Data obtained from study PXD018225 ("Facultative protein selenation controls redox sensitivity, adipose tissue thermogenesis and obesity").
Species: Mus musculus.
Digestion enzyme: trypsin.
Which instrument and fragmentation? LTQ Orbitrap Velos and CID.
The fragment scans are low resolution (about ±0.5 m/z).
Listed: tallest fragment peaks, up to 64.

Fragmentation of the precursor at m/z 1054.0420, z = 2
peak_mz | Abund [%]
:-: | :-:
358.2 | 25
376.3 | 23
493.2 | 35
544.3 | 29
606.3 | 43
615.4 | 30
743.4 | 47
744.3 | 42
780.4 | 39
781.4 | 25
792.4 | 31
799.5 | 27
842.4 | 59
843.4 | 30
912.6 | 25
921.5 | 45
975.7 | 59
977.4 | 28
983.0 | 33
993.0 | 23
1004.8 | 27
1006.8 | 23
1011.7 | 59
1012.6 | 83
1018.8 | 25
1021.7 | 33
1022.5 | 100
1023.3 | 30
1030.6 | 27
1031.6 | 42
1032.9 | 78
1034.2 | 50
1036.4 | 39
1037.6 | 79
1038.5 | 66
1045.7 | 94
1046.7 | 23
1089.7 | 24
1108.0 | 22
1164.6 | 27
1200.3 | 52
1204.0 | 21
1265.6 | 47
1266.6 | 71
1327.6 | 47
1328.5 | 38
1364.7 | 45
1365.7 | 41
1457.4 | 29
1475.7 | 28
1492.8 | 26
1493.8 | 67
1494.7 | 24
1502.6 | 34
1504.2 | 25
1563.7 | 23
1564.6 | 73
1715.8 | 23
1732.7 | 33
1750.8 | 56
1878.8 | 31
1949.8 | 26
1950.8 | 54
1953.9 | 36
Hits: {"[TMT6plex]-QWAQVC[Nethylmaleimide]EQFQEK[TMT6plex]": "almost certain"}
Theoretical neutral mass: 2106.0610 Da | Precursor mass error: +4.0 ppm | Backbone bonds with an ion: 8 of 11 | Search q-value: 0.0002 | Protein: DnaJ homolog subfamily C member 28 (Dnajc28, Q8VCE1) | Position in protein: 292-303 | Species: Mus musculus | Precursor neutral mass: 2106.069 Da | Order not shown by the fragments: E7-Q8, F9-E11
Assignments: 358.2 b1, 376.3 y1, 544.3 b2, 615.4 b3 or y3-H2O, 743.4 b4, 780.4 y4, 781.4 y4 isotope, 842.4 b5, 843.4 b5 isotope, 1037.6 y6, 1038.5 y6 isotope, 1265.6 y7, 1327.6 b8, 1328.5 b8 isotope, 1364.7 y8, 1365.7 y8 isotope, 1475.7 y9-NH3, 1492.8 y9, 1563.7 y10